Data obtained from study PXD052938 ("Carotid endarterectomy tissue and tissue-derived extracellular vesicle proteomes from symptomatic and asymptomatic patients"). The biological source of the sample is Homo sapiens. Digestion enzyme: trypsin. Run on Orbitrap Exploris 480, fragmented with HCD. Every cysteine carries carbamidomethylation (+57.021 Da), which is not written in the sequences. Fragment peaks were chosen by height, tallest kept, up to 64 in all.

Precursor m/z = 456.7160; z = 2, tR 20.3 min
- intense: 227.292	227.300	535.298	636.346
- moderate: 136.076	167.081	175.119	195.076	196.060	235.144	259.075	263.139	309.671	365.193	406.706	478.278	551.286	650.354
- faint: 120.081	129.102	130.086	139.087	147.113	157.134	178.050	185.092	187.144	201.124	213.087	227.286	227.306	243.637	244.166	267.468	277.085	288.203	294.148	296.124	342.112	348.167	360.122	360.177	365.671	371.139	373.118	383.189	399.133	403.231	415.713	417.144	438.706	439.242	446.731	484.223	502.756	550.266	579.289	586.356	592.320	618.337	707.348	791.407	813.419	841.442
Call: EM(ox)TGIW(kyn)R
Posterior probability: 75%
Close rivals: EM(ox)TGLW(kyn)R (confidence 15%)
Labelled peaks, taking the likeliest candidate:
175.12,y1
365.19,y2
478.28,y3
535.30,y4
636.35,y5
277.09,b2
348.17,y2-NH3
618.34,y5-H2O
309.67,y5-H2O²⁺
383.19,y6-H2O²⁺
213.09,b2-CH4SO
259.08,b2-H2O
360.12,b3-H2O
417.14,b4-H2O